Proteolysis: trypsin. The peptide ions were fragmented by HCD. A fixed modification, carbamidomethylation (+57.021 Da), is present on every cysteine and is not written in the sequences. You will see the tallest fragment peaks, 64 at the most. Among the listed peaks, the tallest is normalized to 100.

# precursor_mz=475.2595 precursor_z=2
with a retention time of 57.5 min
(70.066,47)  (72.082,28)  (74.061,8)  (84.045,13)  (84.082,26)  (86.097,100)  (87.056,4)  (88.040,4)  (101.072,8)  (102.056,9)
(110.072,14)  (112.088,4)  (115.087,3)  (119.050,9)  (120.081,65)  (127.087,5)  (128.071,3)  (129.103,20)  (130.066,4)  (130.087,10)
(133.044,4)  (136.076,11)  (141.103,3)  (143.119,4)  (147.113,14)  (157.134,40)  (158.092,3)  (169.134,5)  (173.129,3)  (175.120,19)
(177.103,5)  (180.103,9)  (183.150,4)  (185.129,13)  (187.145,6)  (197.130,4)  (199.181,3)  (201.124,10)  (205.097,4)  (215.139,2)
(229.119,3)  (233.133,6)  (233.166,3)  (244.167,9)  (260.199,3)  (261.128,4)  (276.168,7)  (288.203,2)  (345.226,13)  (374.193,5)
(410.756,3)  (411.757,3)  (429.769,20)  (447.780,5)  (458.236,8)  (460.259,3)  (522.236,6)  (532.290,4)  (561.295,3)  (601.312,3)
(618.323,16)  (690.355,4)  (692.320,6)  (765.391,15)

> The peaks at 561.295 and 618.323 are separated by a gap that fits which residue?
The match is glycine (G): gap 57.028, residue mass 57.021.

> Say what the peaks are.
m/z 175.12: y1 +R
m/z 288.20: y2 +I
m/z 345.23: y3 +G
m/z 561.30: y5 +TD
m/z 618.32: y6 +G
m/z 765.39: y7 +F
m/z 185.13: b2 +AL
m/z 158.09: y1-17
m/z 374.19: y7-18(2+)
m/z 157.13: a2
m/z 177.10: internal-FG-28
m/z 205.10: internal-FG
m/z 74.06: imm. T
m/z 86.10: imm. L/I
m/z 88.04: imm. D
m/z 112.09: imm. R-17
m/z 120.08: imm. F

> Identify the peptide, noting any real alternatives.
#1 ALFGTDGIR: 99%

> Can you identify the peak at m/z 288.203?
The identity of the m/z 288.203 peak is y2: the last 2 residues (IR), charge 1+.

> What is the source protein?
Nucleoside diphosphate kinase homolog 7 (NME7, Q9Y5B8), residues 194 to 202.

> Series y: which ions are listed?
y1, y2, y3, y5, y6 and y7.